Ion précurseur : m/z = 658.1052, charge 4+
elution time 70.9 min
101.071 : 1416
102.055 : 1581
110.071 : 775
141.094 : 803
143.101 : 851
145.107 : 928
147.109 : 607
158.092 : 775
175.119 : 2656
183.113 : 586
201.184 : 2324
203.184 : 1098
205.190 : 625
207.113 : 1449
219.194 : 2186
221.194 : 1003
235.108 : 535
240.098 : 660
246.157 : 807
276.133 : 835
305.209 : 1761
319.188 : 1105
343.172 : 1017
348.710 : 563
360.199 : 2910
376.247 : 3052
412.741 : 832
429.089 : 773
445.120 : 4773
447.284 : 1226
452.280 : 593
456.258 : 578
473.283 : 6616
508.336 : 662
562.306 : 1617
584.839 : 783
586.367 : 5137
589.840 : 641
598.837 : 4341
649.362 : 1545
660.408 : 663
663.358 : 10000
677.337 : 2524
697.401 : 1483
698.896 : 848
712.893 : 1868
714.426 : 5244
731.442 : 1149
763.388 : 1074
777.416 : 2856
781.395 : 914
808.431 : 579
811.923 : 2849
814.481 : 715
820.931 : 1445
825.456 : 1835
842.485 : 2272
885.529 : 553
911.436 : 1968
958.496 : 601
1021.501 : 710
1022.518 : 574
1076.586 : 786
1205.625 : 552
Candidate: (itraq8)-AADDSK(itraq8)EVESFQQLLNAR (near certain)
Calculated mass: 2628.3969 Da | Mass error: -2.0 ppm | Intensity explained: 69% | Bond coverage: 16 of 17 | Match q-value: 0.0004 | Protein: Vacuolar protein sorting-associated protein 52 homolog (Vps52, O55166) | Protein positions: 579-596 | Order not fixed by the main ion series: S5-K6
Peak labels: [(663.358, "b7++"), (473.283, "y4"), (714.426, "y6"), (586.367, "y5"), (598.837, "b6++"), (376.247, "b1"), (360.199, "y3"), (777.416, "b9++"), (811.923, "b10-H2O++"), (175.119, "y1"), (677.337, "b4"), (842.485, "y7"), (712.893, "b8++"), (825.456, "y7-NH3"), (305.209, "intact tag"), (562.306, "b3"), (102.055, "imm(E)"), (697.401, "y6-NH3"), (207.113, "int. SF-CO"), (820.931, "b10++"), (101.071, "imm(Q)"), (447.284, "b2"), (343.172, "y3-NH3"), (276.133, "int. FQ"), (246.157, "y2"), (1076.586, "y9"), (158.092, "y1-NH3"), (589.840, "b6-H2O++"), (958.496, "b12++"), (456.258, "y4-NH3"), (1022.518, "b13++"), (1205.625, "y10"), (235.108, "int. SF")]

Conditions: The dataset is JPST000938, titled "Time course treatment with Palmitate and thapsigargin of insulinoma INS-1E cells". Sample from Rattus rattus. Sample details: material: INS-1E insulinoma cells; strain: INS-1E. Proteins were subjected to digestion with trypsin. How were the spectra acquired? On LTQ Orbitrap Velos, using HCD.